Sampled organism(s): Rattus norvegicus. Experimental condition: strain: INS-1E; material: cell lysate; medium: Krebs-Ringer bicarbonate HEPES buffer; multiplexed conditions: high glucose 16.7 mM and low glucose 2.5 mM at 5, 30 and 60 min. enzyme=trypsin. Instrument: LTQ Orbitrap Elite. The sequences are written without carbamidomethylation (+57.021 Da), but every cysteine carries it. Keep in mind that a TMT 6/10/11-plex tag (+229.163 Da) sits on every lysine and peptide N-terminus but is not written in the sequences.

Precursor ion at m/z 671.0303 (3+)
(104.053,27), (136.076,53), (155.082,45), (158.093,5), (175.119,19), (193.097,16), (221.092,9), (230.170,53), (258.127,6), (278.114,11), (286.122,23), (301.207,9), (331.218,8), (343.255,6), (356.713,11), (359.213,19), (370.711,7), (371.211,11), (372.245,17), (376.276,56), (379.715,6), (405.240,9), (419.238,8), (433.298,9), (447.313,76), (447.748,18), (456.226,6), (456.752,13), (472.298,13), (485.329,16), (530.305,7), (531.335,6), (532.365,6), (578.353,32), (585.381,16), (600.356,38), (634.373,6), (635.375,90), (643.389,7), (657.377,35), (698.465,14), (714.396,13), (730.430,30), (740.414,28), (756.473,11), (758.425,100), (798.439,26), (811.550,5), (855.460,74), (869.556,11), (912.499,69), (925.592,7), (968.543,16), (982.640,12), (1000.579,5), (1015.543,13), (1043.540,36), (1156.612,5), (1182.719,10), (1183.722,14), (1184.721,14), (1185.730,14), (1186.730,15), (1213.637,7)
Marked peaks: 376.276 -> y1 +K | 447.313 -> y2 +A | 578.353 -> y3 +M | 635.375 -> y4 +G | 798.439 -> y5 +Y | 855.460 -> y6 +G | 968.543 -> y7 +I | 301.207 -> b1 +A | 372.245 -> b2 +A | 485.329 -> b3 +L | 600.356 -> b4 +D | 657.377 -> b5 +G | 758.425 -> b6 +T | 912.499 -> b8 +PG | 1043.540 -> b9 +M | 1213.637 -> b11 +IG | 740.414 -> b6-H2O | 730.430 -> a6 | 1015.543 -> a9 | 155.082 -> PG internal | 193.097 -> GY-CO internal | 221.092 -> GY internal | 278.114 -> GYG internal | 286.122 -> PGM internal | 456.226 -> PGMIG internal | 104.053 -> imm M | 136.076 -> imm Y | 230.170 -> tag ion
Best hit: AALDGTPGMIGYGMAK (99%)
Modifications: only the fixed ones; Formula: C83[13C]8H149N19[15N]2O25S2; Calculated monoisotopic mass: 2010.0684 Da; Error: +0.3 ppm; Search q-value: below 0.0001; From protein: Dihydropteridine reductase (Qdpr, P11348); Position in protein: 136-151; Precursor neutral mass: 2010.069 Da; Residues whose order the peaks leave open: P7-G8